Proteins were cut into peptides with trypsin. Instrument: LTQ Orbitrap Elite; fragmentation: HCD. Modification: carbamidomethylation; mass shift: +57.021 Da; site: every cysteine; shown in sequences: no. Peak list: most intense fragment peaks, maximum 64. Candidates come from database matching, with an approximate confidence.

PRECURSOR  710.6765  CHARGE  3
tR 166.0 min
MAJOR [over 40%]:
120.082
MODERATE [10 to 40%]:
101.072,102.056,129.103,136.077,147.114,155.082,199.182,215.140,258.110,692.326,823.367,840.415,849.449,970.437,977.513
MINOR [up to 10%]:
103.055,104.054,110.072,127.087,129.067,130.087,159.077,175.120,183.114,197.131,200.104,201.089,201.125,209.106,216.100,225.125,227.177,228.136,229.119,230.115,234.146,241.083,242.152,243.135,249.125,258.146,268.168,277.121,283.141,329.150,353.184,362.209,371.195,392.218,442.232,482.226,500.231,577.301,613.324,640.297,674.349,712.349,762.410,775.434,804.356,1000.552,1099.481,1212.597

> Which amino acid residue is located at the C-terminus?
Lysine, K.

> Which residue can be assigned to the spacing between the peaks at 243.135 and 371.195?
The match is glutamine (Q): gap 128.060, residue mass 128.059.

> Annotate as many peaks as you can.
147.114  y1 +K
362.209  y3 +SQ
577.301  y5 +NT
692.326  y6 +D
823.367  y7 +M
970.437  y8 +F
1099.481  y9 +E
243.135  b2 +EL
371.195  b3 +Q
613.324  b5 +EI
129.103  y1-H2O
130.087  y1-NH3
258.146  y2-NH3
225.125  b2-H2O
353.184  b3-H2O
482.226  b4-H2O
102.056  a1
215.140  a2
159.077  internal SA
183.114  internal LS-H2O
199.182  internal IL-CO
201.125  internal LS
216.100  internal NT
227.177  internal IL
230.115  internal QE-CO
242.152  internal LQ
249.125  internal FE-CO
258.110  internal QE
277.121  internal FE
101.072  imm. Q
104.054  imm. M
120.082  imm. F

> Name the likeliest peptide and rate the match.
ELQEILSAFEFMDNTSQK
Confidence in the match: 99%
Other contenders: none found

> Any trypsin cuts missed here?
None were missed.